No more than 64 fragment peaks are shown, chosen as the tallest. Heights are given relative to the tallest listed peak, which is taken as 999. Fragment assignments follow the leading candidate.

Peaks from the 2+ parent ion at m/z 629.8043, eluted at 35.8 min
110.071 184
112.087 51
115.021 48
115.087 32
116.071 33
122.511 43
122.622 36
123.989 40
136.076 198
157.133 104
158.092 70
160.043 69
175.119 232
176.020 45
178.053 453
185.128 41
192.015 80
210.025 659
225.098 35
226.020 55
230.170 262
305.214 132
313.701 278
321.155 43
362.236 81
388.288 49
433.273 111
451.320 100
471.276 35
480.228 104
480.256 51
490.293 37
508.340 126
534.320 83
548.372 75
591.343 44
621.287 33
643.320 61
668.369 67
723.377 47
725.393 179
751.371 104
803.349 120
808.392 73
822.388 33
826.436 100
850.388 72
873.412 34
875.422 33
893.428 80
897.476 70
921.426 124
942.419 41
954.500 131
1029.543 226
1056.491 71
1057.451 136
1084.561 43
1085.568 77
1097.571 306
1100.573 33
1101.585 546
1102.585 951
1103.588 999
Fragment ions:
mz,ion
175.119,y1 +R
480.256,y4 +AAY
643.320,y5 +Y
803.349,y6 +C[Carbamidomethyl]
480.228,y7^2+ +R
185.128,b2 +AL
850.388,b7
921.426,b8 +A
158.092,y1-17
321.155,y2-17
942.419,y7-17
1057.451,y8-17
157.133,a2
822.388,a7
893.428,a8
621.287,precursor-17^2+
112.087,imm. R-17
136.076,imm. Y
Peptide candidates:
- ALDRC[Carbamidomethyl]YAAYR	confident
Modified residues: carbamidomethylation on C5; Molecular formula: C54H83N17O16S; Theoretical neutral mass: 1257.5924 Da; Bond coverage: 8 of 9; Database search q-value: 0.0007; From protein: Hydroxymethylglutaryl-CoA synthase, mitochondrial (Hmgcs2, P54869); Residues: 265-274; Taxon: Mus musculus; Neutral mass: 1257.594 Da; Order not shown by the fragments: A1-L2

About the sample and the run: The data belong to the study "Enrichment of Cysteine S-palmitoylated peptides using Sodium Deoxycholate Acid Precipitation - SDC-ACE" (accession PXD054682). Organisms in this study: Acyrthosiphon pisum and Mus musculus. Sample details: material: tissue membrane protein fraction (pooled TMT mix of six tissues); tmt channels: kidney, heart, brain, liver, brown adipose tissue, white adipose tissue (2 replicates each), tissue mixture; extract: SDC-ACE enriched de-palmitoylated peptides; method: TMTpro labelling, high pH RP fractionation, Orbitrap Exploris 480, HCD; fraction: high pH fraction 04. enzyme=trypsin. Fragmentation was done with HCD.